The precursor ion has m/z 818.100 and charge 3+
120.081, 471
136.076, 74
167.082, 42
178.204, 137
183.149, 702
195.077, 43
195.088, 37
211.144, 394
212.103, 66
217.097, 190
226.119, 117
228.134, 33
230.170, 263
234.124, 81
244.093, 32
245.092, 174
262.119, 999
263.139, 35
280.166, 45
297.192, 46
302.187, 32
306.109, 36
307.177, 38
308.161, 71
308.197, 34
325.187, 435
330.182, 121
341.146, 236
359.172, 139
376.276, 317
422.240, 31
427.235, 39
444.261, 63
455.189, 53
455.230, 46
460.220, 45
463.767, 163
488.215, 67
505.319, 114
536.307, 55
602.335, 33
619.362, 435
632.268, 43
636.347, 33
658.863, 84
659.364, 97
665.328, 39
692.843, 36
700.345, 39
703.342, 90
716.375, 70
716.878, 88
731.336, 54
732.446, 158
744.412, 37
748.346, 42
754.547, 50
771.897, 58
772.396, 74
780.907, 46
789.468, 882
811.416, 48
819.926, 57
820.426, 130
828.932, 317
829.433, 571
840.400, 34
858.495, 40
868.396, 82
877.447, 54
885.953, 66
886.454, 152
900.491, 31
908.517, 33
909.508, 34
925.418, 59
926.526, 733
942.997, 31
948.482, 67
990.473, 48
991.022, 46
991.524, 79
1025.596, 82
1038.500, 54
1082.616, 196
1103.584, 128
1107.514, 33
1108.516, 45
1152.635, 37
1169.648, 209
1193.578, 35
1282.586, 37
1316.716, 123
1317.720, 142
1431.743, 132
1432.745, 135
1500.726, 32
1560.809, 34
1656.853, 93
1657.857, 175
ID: FNPLPLNPQDFSGVHGINEK[TMT6plex] - 0.99
PTMs: a TMT 6/10/11-plex tag on K20
Monoisotopic mass: 2451.2749 Da
Backbone bonds with an ion: 16 of 19
Precursor neutral mass: 2451.278 Da
Peak assignments: 120.081 is F immonium | 183.149 is PL-CO internal | 195.088 is HG internal | 211.144 is PL internal | 212.103 is NP internal | 226.119 is PQ internal | 228.134 is LN internal | 230.170 is cleaved tag | 234.124 is a2 | 244.093 is QD internal | 245.092 is b2-NH3 | 262.119 is b2 | 308.197 is PLP internal | 325.187 is NPL internal | 341.146 is PQD internal | 359.172 is b3 | 376.276 is y1 | 422.240 is NPLP internal | 455.189 is NPQD internal | 455.230 is b4-NH3 | 463.767 is y6^2+ | 488.215 is PQDF internal | 505.319 is y2 | 602.335 is y3-NH3 | 619.362 is y3 | 632.268 is PQDFSG internal | 658.863 is y10^2+ | 659.364 is y10^2+ isotope | 665.328 is PLNPQD internal | 716.375 is y11^2+ | 716.878 is y11^2+ isotope | 732.446 is y4 | 771.897 is y12-NH3^2+ | 772.396 is y12-NH3^2+ isotope | 789.468 is y5 | 819.926 is y13-H2O^2+ | 820.426 is y13-NH3^2+ | 828.932 is y13^2+ | 829.433 is y13^2+ isotope | 877.447 is y14-NH3^2+ | 885.953 is y14^2+ | 908.517 is y6-H2O | 909.508 is y6-NH3 | 926.526 is y6 | 991.022 is y16^2+ | 991.524 is y16^2+ isotope | 1025.596 is y7 | 1082.616 is y8 | 1169.648 is y9 | 1316.716 is y10 | 1317.720 is y10 isotope | 1431.743 is y11 | 1432.745 is y11 isotope | 1656.853 is y13 | 1657.857 is y13 isotope

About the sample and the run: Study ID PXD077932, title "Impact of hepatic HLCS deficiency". Biological source: Mus musculus. Sample details: run type: fraction series; material: liver; genotype: Hlcs floxed; time: 24 h fasted; tmt mix: eGFP-injected control and iCre-injected Hlcs liver knockout; fraction: 5. The proteins underwent trypsin digestion. Precursors were fragmented using HCD; instrument: Orbitrap Fusion Lumos.